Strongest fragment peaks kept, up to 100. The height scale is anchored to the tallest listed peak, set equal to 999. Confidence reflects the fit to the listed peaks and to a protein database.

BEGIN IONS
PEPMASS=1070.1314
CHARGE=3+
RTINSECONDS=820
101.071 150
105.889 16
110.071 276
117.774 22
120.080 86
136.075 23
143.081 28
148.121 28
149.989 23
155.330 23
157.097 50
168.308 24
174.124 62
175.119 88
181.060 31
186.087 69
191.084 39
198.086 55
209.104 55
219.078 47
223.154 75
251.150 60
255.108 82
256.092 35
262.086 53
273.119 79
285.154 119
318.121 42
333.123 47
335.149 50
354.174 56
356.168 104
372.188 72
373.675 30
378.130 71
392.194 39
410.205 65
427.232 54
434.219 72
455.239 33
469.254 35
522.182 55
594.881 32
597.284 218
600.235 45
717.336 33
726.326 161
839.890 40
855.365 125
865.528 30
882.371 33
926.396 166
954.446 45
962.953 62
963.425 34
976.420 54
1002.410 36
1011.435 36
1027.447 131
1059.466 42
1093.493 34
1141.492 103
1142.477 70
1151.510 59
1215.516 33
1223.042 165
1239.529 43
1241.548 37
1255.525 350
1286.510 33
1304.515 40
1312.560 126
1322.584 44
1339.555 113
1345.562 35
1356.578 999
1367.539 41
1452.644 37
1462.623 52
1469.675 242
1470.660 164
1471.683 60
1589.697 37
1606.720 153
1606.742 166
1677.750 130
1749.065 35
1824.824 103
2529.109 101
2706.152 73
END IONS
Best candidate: VGQSMNM[Oxidation]GSDFDVFAHITNNTAEEYVC[Carbamidomethyl]R (75%); VGQSM[Oxidation]NMGSDFDVFAHITNNTAEEYVC[Carbamidomethyl]R (20%)
Same sequence; the site is what is uncertain.
Precursor neutral mass: 3207.372 Da
What each peak is under the best match:
1356.578	y11
1255.525	y10
110.071	H immonium
1469.675	y12
597.284	y4
926.396	y7
1223.042	y21^2
726.326	y5
1606.720	y13
101.071	Q immonium
1027.447	y8
1677.750	y14
855.365	y6
285.154	b3
1339.555	y11-NH3
356.168	int(FAH)
1824.824	y15
1141.492	y9
175.119	y1
120.080	F immonium
255.108	int(GQS-H2O)
273.119	int(GQS)
223.154	int(HI-CO)
2706.152	y23
434.219	y3
372.188	b4
378.130	int(DFD)
186.087	int(GQ)
251.150	int(HI)
354.174	b4-H2O
209.104	int(AH)
262.086	int(NM[Oxidation])
1462.623	y25^2
157.097	b2
335.149	y2
333.123	int(SMN)
219.078	int(SM)
600.235	b6-NH3
318.121	y2-NH3
1367.539	b13-NH3
191.084	int(SM-CO)
1589.697	y13-NH3
1452.644	y12-NH3
1011.435	y17-NH3^2
469.254	int(FAHI)
1093.493	y18^2
455.239	int(VFAH)
136.075	Y immonium

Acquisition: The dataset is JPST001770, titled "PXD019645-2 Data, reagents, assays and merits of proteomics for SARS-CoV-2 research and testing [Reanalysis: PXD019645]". enzyme=trypsin. Acquired on Orbitrap Fusion Lumos.